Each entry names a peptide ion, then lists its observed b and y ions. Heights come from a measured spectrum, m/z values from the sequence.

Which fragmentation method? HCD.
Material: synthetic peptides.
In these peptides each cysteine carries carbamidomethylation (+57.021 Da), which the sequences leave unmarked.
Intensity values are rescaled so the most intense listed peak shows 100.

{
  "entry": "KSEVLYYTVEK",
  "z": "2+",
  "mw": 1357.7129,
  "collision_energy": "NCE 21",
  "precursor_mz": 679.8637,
  "data": [[147.113, 18, "y1"], [216.134, 10, "b2"], [276.155, 18, "y2"], [345.177, 9, "b3"], [375.224, 6, "y3"], [444.245, 19, "b4"], [476.271, 10, "y4"], [492.755, 2, "b8²⁺"], [557.329, 20, "b5"], [639.335, 20, "y5"], [720.393, 18, "b6"], [802.398, 40, "y6"], [883.456, 8, "b7"], [915.482, 39, "y7"], [984.504, 7, "b8"], [1014.551, 22, "y8"], [1083.572, 17, "b9"], [1143.593, 24, "y9"], [1212.615, 23, "b10"], [1230.625, 100, "y10"]]
}

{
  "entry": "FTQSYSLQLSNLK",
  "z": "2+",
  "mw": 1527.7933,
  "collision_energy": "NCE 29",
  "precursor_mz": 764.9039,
  "data": [[147.113, 17, "y1"], [249.123, 43, "b2"], [260.197, 15, "y2"], [351.711, 1, "y6²⁺"], [374.240, 27, "y3"], [377.182, 19, "b3"], [408.253, 2, "y7²⁺"], [451.769, 1, "y8²⁺"], [461.272, 67, "y4"], [464.214, 22, "b4"], [533.301, 2, "y9²⁺"], [574.356, 52, "y5"], [627.277, 5, "b5"], [640.846, 15, "y11²⁺"], [691.370, 6, "y12²⁺"], [702.414, 51, "y6"], [714.309, 3, "b6"], [815.499, 37, "y7"], [827.393, 1, "b7"], [902.531, 100, "y8"], [955.452, 2, "b8"], [1065.594, 59, "y9"], [1068.536, 2, "b9"], [1152.626, 98, "y10"], [1155.568, 1, "b10"], [1280.684, 30, "y11"], [1381.732, 4, "y12"], [1382.695, 3, "b12"]]
}

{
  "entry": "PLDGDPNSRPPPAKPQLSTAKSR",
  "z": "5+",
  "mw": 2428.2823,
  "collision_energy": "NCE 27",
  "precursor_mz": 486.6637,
  "data": [[175.119, 3, "y1"], [195.627, 1, "y3²⁺"], [211.144, 32, "b2"], [231.145, 3, "y4²⁺"], [262.151, 7, "y2"], [281.669, 3, "y5²⁺"], [325.185, 3, "y6²⁺"], [326.171, 13, "b3"], [329.858, 44, "y9³⁺"], [372.556, 3, "y10³⁺"], [381.727, 2, "y7²⁺"], [383.193, 3, "b4"], [390.246, 8, "y3"], [428.586, 2, "y12³⁺"], [445.756, 4, "y8²⁺"], [460.937, 1, "y13³⁺"], [461.283, 8, "y4"], [476.728, 17, "b9²⁺"], [493.288, 11, "y14³⁺"], [494.283, 100, "y9²⁺"], [498.219, 70, "b5"], [525.254, 6, "b10²⁺"], [556.622, 2, "b16³⁺"], [562.331, 7, "y5"], [573.781, 2, "b11²⁺"], [593.849, 3, "y11²⁺"], [594.316, 3, "b17³⁺"], [612.346, 13, "y17³⁺"], [623.327, 2, "b18³⁺"], [642.375, 6, "y12²⁺"], [644.697, 88, "y18³⁺"], [649.363, 4, "y6"], [657.009, 2, "b19³⁺"], [657.826, 22, "b13²⁺"], [683.040, 11, "y19³⁺"], [690.902, 2, "y13²⁺"], [702.047, 19, "y20³⁺"], [721.873, 3, "b14²⁺"], [739.428, 3, "y14²⁺"], [740.389, 26, "y21³⁺"], [762.447, 4, "y7"], [952.448, 1, "b9"], [987.558, 1, "y9"]]
}